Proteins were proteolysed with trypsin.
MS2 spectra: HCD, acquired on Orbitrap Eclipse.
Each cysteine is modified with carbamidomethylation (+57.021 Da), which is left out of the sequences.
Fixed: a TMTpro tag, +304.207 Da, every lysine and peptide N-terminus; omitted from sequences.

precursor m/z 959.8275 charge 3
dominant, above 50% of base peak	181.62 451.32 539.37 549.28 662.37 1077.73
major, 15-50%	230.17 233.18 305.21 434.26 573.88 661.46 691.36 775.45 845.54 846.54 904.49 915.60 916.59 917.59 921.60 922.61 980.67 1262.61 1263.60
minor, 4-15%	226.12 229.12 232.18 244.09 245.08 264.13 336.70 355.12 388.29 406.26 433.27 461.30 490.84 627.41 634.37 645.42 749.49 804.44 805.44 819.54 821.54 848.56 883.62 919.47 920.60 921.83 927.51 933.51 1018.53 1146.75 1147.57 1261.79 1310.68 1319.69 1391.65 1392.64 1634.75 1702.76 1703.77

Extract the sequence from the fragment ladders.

Precursor neutral mass is 2876.461 Da (m/z 959.8275, charge state 3+).

y series read C-terminus first; origin at water plus a proton (19.018):
y1 451.32: +432.30 = K(+304.21)
y2 883.62: +432.30 = K(+304.21)
y3 980.67: +97.05 = P
y4 1077.73: +97.06 = P
The gap from the last y ion to the whole peptide (MH+) is 1799.74, which corresponds to an unresolved gap

b ladder, starting at 1.007 for a proton, read from the N-terminus:
b1 434.26: +433.25 = E with the terminal +304.21
b2 549.28: +115.02 = D
b3 662.37: +113.09 = L/I
b4 775.45: +113.08 = L/I
b5 904.49: +129.04 = E
b6 1018.53: +114.04 = N
b7 1147.57: +129.04 = E
b8 1262.61: +115.04 = D
b9 1391.65: +129.04 = E

Joining the ladders at b 1391.65 and y 1077.73: 409.10 = an unresolved gap

That gives EDLLENEDE[409.10 Da]PPKK; these steps do not settle the rest. Leu and Ile weigh the same, so both are written L.

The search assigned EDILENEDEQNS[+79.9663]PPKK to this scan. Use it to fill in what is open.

409.10 = QNS[+79.9663] (calculated 409.100)
The whole peptide comes to 2876.463 Da, against 2876.461 measured.

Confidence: secure
Explained peaks: 451.32 = y1, 883.62 = y2, 980.67 = y3, 490.84 = y3++, 1077.73 = y4, 539.37 = y4++, 434.26 = b1, 549.28 = b2, 662.37 = b3, 775.45 = b4, 904.49 = b5, 1018.53 = b6, 1147.57 = b7, 1262.61 = b8, 1391.65 = b9, 1146.75 = y5-H3PO4, 573.88 = y5-H3PO4++, 1702.76 = b12-H3PO4, 406.26 = a1, 634.37 = a3, 229.12 = DI internal, 244.09 = EN internal, 245.08 = ED internal, 627.41 = PPK internal, 305.21 = tag ion, 1263.60 = b8 13C, 1392.64 = b9 13C, 1703.77 = b12-H3PO4 13C